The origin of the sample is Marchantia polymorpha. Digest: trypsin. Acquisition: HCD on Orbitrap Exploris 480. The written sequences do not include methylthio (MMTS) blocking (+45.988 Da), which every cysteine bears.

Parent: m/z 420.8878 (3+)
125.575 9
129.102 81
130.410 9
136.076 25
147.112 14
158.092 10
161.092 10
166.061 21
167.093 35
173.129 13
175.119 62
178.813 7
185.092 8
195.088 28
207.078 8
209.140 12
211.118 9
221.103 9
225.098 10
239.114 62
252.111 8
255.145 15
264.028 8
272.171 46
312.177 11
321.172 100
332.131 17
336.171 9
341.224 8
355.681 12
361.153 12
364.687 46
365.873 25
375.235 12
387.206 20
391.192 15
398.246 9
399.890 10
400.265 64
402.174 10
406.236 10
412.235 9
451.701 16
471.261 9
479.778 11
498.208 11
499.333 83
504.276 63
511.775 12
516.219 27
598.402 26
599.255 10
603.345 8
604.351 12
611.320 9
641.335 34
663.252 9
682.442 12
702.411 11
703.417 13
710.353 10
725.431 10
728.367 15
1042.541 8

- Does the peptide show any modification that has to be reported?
  Yes. To report: oxidation on M5.

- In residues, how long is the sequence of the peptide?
  Its length is 10 residues.

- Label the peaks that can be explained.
  499.333 y4, 400.265 y3, 239.114 b2, 175.119 y1, 272.171 y2, 516.219 b4, 598.402 y5, 136.076 immonium Y, 387.206 y9^3+, 332.131 b5^2+, 255.145 y2-17, 511.775 y8^2+, 361.153 int NM(+15.99)V, 498.208 b4-18, 479.778 y8-64^2+, 158.092 y1-17, 599.255 b5-64, 402.174 b3, 211.118 a2, 221.103 b2-18, 663.252 b5

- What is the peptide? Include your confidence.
  THYNM(+15.99)VVKPR
Conf.: 99%